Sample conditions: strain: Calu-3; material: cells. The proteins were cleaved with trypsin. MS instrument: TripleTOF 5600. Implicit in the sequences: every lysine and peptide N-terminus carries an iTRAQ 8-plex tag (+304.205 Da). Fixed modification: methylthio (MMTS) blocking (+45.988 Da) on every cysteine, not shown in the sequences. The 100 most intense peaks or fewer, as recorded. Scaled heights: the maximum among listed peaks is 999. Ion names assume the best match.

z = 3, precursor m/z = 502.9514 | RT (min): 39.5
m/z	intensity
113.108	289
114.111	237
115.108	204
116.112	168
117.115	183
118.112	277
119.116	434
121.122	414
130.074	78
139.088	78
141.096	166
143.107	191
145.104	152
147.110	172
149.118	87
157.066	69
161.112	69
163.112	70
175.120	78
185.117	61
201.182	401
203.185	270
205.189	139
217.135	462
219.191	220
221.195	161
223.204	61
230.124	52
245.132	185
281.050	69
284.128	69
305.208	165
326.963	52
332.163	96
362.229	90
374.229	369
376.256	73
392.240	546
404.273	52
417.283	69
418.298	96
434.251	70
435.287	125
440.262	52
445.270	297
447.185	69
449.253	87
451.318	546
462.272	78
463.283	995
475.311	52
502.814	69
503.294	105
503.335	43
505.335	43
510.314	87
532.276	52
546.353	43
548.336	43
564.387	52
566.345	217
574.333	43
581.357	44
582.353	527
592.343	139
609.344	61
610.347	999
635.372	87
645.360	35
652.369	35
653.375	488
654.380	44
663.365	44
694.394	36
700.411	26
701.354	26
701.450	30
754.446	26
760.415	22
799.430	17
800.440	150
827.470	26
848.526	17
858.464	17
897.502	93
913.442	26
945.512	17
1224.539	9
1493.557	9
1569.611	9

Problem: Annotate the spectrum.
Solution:
  451.318 y_1 +K
  566.345 y_2 +D
  653.375 y_3 +S
  800.440 y_4 +F
  897.502 y_5 +P
  449.253 y_5²⁺
  392.240 b_1 +S
  463.283 b_2 +A
  610.347 b_3 +F
  548.336 y_2-H2O
  635.372 y_3-H2O
  445.270 b_2-H2O
  592.343 b_3-H2O
  435.287 a_2
  582.353 a_3
  332.163 PFS internal
  447.185 PFSD internal
  113.108 reporter
  114.111 reporter
  115.108 reporter
  116.112 reporter
  117.115 reporter
  118.112 reporter
  119.116 reporter
  121.122 reporter
  654.380 y_3+i

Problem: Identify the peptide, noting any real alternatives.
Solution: SAFPFSDK (confidence 0.99)

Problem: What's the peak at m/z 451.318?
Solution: Assignment for m/z 451.318: y_1, i.e. the last residue (K), charge 1+.

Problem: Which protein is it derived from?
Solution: Clathrin interactor 1 (CLINT1, Q14677), residues 193 to 200.

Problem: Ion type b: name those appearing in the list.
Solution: b1, b2 and b3.

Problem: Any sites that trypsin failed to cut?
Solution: Zero.